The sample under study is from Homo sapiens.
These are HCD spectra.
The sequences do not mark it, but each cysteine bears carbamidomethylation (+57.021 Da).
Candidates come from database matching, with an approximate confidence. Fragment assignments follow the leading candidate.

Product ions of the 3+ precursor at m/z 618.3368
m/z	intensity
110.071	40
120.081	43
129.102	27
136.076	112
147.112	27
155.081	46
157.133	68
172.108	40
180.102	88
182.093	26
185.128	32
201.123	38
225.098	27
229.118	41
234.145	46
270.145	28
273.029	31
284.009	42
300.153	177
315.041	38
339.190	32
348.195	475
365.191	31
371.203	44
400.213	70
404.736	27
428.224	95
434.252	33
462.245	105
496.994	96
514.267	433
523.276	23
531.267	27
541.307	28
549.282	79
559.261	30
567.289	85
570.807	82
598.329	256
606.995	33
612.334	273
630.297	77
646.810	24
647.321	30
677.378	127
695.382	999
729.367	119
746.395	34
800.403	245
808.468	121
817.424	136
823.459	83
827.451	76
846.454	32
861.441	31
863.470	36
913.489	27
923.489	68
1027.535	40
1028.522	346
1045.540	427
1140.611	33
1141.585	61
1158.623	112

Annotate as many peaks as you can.
110.071	H immonium
129.102	y1-H2O
136.076	Y immonium
147.112	y1
155.081	int(PG)
157.133	int(AI-CO)
172.108	a2
182.093	b2-H2O
185.128	int(AI)
201.123	int(ID-CO)
225.098	int(HS)
229.118	int(ID)
234.145	y2
300.153	int(AID)
339.190	y7-H2O++
348.195	y7++
365.191	int(GLGH)
371.203	y3
400.213	b8-H2O++
404.736	y8++
428.224	y4
462.245	y9++
514.267	b10-H2O++
523.276	b10++
541.307	y5
559.261	b5-NH3
570.807	b11-H2O++
598.329	y6
612.334	parent-H2O+++
630.297	b6-NH3
647.321	b6
677.378	y7-H2O
695.382	y7
729.367	b7-NH3
746.395	b7
800.403	b8-NH3
808.468	y8
817.424	b8
827.451	y16++
913.489	b9-NH3
923.489	y9
1027.535	b10-H2O
1028.522	b10-NH3
1045.540	b10
1140.611	b11-H2O
1158.623	b11

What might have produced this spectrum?
QAGYRAVAIDLPGLGHSK
Estimated confidence: 0.99
Alternatives: none found

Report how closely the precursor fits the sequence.
The theoretical m/z is 618.3391, which gives an error of -3.8 ppm.

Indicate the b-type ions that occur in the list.
b6, b7, b8, b10 and b11.